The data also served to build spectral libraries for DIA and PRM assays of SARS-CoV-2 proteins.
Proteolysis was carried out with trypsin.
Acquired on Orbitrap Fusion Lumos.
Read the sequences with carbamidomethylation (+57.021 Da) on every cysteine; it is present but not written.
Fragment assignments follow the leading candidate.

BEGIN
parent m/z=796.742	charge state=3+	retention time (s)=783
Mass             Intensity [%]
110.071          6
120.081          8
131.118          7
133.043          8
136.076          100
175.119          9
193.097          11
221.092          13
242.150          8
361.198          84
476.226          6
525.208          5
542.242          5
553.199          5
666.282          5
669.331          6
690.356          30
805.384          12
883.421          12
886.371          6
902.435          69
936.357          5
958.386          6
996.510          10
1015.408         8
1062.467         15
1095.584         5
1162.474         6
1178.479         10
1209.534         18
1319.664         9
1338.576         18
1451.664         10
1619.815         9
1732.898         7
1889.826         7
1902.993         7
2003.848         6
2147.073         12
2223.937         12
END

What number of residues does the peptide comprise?
21 residues in total.

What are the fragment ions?
883.421 is y7, 2147.073 is y19, 996.510 is y8, 1319.664 is y11, 1619.815 is y14, 175.119 is y1, 242.150 is b2, 1732.898 is y15, 1902.993 is y17, 110.071 is imm(H), 669.331 is y5, 1095.584 is y9

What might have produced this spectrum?
LQEDGLLSNVSHVIVDEVHER
Match probability: 0.99